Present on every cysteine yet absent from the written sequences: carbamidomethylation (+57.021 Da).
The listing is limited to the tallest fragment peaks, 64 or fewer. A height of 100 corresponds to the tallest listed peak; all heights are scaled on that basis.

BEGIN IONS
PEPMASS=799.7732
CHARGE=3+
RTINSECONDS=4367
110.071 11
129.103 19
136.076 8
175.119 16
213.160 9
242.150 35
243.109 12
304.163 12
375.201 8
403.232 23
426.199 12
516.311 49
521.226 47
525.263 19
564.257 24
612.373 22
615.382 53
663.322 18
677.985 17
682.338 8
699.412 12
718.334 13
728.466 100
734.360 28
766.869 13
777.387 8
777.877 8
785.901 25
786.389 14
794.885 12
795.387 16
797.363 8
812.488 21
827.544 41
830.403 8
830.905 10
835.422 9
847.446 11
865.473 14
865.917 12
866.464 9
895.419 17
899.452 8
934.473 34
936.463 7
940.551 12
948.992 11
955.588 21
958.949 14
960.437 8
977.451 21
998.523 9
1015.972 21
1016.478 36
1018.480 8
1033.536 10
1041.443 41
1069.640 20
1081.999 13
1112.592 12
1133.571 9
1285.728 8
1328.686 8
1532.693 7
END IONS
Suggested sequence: KLQELSIQGDSENQVLVLVER [almost certain]
Mods: none
Formula: C103H177N29O36
Calculated mass: 2396.2911 Da
Mass error: +2.8 ppm
Bond coverage: 14 of 20
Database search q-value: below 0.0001
Taxon: Mus musculus
Precursor neutral mass: 2396.298 Da
Residues the ladder does not order: K1-L5, G9-D10, S11-E12
Assigned peaks: 728.466 y6, 615.382 y5, 516.311 y4, 827.544 y7, 242.150 int. LQ, 785.901 b14^2, 403.232 y3, 612.373 b5, 955.588 y8, 812.488 b7, 1069.640 y9, 175.119 y1, 940.551 b8, 1112.592 b10, 699.412 b6, 304.163 y2, 243.109 int. NQ, 213.160 int. VL, 835.422 b15^2, 1328.686 b12, 777.387 b14-NH3^2, 1285.728 y11

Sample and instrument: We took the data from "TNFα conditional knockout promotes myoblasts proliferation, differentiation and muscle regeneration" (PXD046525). The biological source of the sample is Mus musculus. The protease used was trypsin. The spectra come from Orbitrap Exploris 480, and fragmentation was by HCD.